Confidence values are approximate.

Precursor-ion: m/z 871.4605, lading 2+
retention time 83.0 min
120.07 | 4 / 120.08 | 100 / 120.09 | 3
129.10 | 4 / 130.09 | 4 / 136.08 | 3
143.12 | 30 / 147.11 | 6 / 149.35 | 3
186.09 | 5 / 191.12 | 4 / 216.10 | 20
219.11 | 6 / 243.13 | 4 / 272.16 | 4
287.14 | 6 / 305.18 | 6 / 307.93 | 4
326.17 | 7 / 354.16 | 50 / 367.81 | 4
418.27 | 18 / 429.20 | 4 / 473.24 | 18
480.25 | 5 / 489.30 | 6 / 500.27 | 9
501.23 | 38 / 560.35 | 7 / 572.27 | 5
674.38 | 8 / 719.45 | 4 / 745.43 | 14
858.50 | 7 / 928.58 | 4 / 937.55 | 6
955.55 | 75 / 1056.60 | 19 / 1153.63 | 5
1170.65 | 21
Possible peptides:
#1 (pyro)-QELFANTPLANAALGTK - 99%
Modified residues: cyclisation to pyroglutamate on the N-terminus; Formula: C78H124N20O25; Calculated mass: 1740.9046 Da; Taxon: Helicobacter pylori; Precursor neutral mass: 1740.906 Da
Ions assigned:
120.07 | 4 = ? / 120.08 | 100 = Imm-F / 120.09 | 3 = ?
129.10 | 4 = y1-18 / 130.09 | 4 = y1-17 / 136.08 | 3 = ?
143.12 | 30 = ? / 147.11 | 6 = y1 / 149.35 | 3 = ?
186.09 | 5 = internal AN / 191.12 | 4 = internal FA-28 / 216.10 | 20 = internal NT
219.11 | 6 = internal FA / 243.13 | 4 = internal EL / 272.16 | 4 = internal LGT
287.14 | 6 = internal ANT / 305.18 | 6 = y3 / 307.93 | 4 = ?
326.17 | 7 = a3 / 354.16 | 50 = b3 / 367.81 | 4 = ?
418.27 | 18 = y4 / 429.20 | 4 = ? / 473.24 | 18 = a4
480.25 | 5 = ? / 489.30 | 6 = y5 / 500.27 | 9 = ?
501.23 | 38 = b4 / 560.35 | 7 = y6 / 572.27 | 5 = b5
674.38 | 8 = y7 / 719.45 | 4 = ? / 745.43 | 14 = y8
858.50 | 7 = y9 / 928.58 | 4 = ? / 937.55 | 6 = y10-18
955.55 | 75 = y10 / 1056.60 | 19 = y11 / 1153.63 | 5 = y12-17
1170.65 | 21 = y12

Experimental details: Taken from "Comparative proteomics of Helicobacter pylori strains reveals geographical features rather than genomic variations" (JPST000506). The sample: organism: Helicobacter pylori. Proteolytic enzyme: trypsin.